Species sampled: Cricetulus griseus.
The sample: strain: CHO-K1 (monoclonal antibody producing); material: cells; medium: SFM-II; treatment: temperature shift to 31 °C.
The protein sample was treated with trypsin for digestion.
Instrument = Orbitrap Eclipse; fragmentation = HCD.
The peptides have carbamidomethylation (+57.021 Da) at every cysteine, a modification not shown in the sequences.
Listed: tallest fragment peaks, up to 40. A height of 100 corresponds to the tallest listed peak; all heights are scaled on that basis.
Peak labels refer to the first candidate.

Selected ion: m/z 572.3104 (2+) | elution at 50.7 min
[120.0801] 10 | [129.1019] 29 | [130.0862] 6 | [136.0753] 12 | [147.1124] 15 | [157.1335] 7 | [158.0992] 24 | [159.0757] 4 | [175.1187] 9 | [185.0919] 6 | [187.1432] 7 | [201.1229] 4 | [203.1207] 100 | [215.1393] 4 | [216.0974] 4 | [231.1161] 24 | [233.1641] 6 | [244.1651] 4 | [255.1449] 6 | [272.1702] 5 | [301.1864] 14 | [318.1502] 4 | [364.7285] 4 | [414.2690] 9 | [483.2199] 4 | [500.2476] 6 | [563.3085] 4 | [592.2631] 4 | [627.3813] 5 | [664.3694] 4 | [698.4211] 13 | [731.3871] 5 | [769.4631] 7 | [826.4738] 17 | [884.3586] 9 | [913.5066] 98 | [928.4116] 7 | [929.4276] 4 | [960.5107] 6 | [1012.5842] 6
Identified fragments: 129.1019 -> y1-H2O, 130.0862 -> y1-NH3, 147.1124 -> y1, 203.1207 -> a2, 216.0974 -> internal SGA, 231.1161 -> b2, 244.1651 -> y2, 301.1864 -> y3, 318.1502 -> b3, 414.2690 -> y4, 563.3085 -> prec-H2O^2+, 627.3813 -> y6, 698.4211 -> y7, 769.4631 -> y8, 826.4738 -> y9, 913.5066 -> y10, 1012.5842 -> y11
Suggested sequence: MVSGAANVIGPK (99%)
Modifications: none
Intensity explained: 70%
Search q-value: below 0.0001
Measured neutral mass: 1142.606 Da
Order not shown by the fragments: N7-V8